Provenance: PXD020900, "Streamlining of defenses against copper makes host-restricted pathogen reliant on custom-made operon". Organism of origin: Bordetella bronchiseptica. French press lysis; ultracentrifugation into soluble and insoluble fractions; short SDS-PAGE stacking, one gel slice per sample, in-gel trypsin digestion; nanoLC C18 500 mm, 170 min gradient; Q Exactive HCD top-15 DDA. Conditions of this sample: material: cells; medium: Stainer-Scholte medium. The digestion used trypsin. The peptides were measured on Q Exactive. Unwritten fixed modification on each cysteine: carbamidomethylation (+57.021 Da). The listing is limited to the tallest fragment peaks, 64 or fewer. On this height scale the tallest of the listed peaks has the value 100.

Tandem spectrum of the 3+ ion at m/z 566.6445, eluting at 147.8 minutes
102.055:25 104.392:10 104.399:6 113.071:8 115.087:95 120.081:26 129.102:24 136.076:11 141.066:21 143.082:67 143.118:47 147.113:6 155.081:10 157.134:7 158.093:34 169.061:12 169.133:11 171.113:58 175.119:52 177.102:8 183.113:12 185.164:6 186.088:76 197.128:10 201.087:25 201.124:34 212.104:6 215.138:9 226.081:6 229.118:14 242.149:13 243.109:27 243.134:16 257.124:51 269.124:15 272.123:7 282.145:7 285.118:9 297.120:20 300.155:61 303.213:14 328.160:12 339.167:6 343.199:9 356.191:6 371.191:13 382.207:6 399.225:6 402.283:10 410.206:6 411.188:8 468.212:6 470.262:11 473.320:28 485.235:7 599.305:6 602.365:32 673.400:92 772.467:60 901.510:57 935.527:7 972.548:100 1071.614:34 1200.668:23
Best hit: AANAGLEVAEVAEAVKR [near certain, 99%]
Modified residues: none
Elemental formula: C72H124N22O25
Theoretical neutral mass: 1696.9108 Da
Cleavages seen: 14 of 16
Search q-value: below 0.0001
Precursor neutral mass: 1696.912 Da
Matched peaks: 972.55: y9 | 115.09: a2 | 673.40: y6 | 186.09: int(AN) | 143.08: b2 | 300.16: int(GLE) | 772.47: y7 | 171.11: int(GL) | 901.51: y8 | 175.12: y1 | 257.12: b3 | 143.12: int(GL-CO) | 201.12: int(EV-CO) | 158.09: y1-NH3 | 1071.61: y10 | 602.37: y5 | 473.32: y4 | 243.11: int(NAG) | 102.06: imm(E) | 201.09: int(AE) | 1200.67: y11 | 243.13: int(LE) | 303.21: y2 | 229.12: int(EV) | 242.15: int(AGL) | 371.19: int(AGLE) | 328.16: b4 | 402.28: y3 | 215.14: int(LE-CO) | 282.15: int(GLE-H2O) | 272.12: int(AEA) | 399.23: int(GLEV) | 356.19: int(NAGL)